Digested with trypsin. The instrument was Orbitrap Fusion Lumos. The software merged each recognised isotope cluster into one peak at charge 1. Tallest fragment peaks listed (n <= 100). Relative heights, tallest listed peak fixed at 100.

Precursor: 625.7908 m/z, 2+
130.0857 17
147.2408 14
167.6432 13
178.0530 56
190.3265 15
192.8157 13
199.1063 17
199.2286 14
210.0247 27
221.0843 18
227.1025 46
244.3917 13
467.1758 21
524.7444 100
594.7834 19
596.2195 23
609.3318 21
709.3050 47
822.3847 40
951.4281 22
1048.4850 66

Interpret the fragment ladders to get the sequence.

Precursor at m/z 625.7908 and 2+, hence neutral mass 1249.567 Da.

y ladder from the C-terminus, baseline water + proton = 19.018:
y(n) 467.1758: +448.1580 = an unassigned stretch
y(n) 596.2195: +129.0437 = E
y(n) 709.3050: +113.0855 = L/I
y(n) 822.3847: +113.0797 = L/I
y(n) 951.4281: +129.0434 = E
y(n) 1048.4850: +97.0569 = P
Final y -> MH+: 202.09 = perhaps A + M, or T + T (order unknown)

The steps fix {202.09}PELLE{448.1580}, where a mass stands for residues that they leave open. Leu and Ile weigh the same, so both are written L.

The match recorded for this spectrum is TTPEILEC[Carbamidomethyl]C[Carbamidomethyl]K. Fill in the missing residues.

TT weighs 202.095, for the gap of 202.09.
C[Carbamidomethyl]C[Carbamidomethyl]K weighs 448.156, for the gap of 448.1580.
Calculated mass 1249.568 Da; observed 1249.567 Da.

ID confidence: 0.99
Ions assigned:
y8(2+) 524.7444
y8 1048.4850
y5 709.3050
PE internal 227.1025
y6 822.3847
y4 596.2195
y7 951.4281
y3 467.1758
y1-NH3 130.0857
TP internal 199.1063